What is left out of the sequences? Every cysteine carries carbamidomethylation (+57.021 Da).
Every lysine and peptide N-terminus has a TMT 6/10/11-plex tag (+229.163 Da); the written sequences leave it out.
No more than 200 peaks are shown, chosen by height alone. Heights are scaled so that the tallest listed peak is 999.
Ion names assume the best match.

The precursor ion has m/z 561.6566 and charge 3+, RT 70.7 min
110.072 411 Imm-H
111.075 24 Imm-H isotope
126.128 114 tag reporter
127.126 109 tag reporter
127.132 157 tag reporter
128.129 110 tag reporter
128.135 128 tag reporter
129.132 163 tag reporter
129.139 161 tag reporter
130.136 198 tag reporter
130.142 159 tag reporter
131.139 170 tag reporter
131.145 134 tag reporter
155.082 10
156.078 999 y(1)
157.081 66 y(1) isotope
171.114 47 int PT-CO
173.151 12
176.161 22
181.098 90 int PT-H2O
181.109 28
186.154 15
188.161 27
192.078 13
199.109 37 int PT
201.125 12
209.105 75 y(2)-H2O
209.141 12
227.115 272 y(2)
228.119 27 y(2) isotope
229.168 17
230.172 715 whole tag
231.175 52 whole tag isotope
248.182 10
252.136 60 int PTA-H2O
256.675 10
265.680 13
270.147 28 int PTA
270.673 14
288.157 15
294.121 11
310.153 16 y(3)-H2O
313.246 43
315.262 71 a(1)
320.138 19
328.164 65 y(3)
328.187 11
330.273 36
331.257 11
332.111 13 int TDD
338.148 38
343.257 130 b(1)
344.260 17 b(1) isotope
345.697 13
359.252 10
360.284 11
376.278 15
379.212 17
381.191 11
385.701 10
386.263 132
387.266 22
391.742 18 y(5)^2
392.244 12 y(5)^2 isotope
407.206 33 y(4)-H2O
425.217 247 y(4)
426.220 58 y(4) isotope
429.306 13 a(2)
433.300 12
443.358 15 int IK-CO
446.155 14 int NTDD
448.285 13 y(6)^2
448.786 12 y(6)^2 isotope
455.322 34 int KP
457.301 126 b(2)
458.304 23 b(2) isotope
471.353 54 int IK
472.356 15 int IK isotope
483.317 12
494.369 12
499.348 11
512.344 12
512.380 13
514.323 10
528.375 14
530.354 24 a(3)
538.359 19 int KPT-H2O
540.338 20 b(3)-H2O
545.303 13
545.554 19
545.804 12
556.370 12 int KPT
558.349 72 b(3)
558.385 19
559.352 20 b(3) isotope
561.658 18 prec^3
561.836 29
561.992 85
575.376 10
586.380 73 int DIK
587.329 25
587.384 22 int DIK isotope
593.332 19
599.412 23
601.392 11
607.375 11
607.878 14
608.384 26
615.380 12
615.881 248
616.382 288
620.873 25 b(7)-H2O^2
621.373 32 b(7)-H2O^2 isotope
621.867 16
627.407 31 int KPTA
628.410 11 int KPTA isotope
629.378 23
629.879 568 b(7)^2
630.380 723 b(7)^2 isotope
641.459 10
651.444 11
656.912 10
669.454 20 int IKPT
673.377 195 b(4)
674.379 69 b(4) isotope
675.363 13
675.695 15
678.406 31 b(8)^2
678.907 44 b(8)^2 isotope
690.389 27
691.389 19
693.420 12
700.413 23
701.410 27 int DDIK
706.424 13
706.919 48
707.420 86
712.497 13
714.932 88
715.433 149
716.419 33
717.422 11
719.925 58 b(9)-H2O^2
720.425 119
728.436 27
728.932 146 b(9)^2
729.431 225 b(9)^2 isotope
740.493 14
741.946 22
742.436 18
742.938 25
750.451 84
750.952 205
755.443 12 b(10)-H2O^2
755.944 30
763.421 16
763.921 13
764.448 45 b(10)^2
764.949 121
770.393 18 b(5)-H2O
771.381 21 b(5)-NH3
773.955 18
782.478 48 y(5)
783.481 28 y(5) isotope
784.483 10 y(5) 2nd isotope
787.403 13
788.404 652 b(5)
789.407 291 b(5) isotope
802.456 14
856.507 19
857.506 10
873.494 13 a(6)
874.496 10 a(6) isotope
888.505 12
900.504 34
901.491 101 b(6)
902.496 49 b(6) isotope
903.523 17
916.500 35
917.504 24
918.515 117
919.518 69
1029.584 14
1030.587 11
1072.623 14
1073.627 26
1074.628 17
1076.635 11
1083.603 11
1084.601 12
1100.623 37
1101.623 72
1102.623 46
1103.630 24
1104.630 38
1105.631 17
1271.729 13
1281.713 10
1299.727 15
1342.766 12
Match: LNTDDIKPTAH [0.99]
Chemical formula: C68[13C]8H125N17[15N]2O23 | Mass error: +4.4 ppm | Bonds covered: 10 of 10 | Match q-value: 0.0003 | Protein match: Aspartyl/glutamyl-tRNA(Asn/Gln) amidotransferase subunit C (gatC, B8FP45) | Residues: 44-54 | Organism: Desulfitobacterium hafniense | Measured neutral mass: 1681.948 Da | Residues the ladder does not order: none

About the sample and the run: The sample was taken from Desulfitobacterium hafniense DCB-2. Sample conditions: strain: DCB-2; material: cells; extract: OFF-Gel peptide fraction; fraction: 05. The proteins underwent trypsin digestion. Fragmentation by HCD; spectra measured on Orbitrap Fusion Lumos.